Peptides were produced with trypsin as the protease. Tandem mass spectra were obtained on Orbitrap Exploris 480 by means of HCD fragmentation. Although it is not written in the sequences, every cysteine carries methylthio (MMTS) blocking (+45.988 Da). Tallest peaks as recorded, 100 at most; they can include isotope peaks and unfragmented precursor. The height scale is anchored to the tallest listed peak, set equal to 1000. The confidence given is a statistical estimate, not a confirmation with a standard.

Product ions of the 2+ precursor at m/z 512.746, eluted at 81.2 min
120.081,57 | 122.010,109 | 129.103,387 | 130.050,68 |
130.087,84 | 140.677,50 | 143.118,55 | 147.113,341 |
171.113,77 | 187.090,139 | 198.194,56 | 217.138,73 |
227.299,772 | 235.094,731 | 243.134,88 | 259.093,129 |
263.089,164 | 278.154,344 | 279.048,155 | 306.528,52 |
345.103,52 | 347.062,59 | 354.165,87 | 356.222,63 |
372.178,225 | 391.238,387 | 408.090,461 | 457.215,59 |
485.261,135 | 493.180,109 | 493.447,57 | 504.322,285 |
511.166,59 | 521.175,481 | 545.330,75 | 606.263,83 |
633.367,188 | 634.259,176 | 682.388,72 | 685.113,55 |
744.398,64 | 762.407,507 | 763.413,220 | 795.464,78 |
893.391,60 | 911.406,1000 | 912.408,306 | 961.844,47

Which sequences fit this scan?
ICEEILMK (0.99)

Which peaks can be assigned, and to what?
147.113: y1+; 278.154: y2+; 391.238: y3+; 504.322: y4+; 633.367: y5+; 762.407: y6+; 911.406: y7+; 263.089: b2+; 521.175: b4+; 634.259: b5+; 129.103: y1-H2O+; 130.087: y1-NH3+; 744.398: y6-H2O+; 893.391: y7-H2O+; 235.094: a2+; 493.180: a4+; 606.263: a5+; 243.134: internal-EI; 259.093: internal-EE; 279.048: internal-CE; 354.165: internal-EEI-H2O; 356.222: internal-EIL; 372.178: internal-EEI; 408.090: internal-CEE; 485.261: internal-EEIL; 763.413: y6+ isotope; 912.408: y7+ isotope

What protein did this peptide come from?
Vacuolar sorting protein 39 (VPS39, Q8L5Y0), residues 533 to 540; the same sequence is also encoded elsewhere (other genes: 1).

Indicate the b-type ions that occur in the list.
b2, b4 and b5.

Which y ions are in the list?
y1, y2, y3, y4, y5, y6 and y7.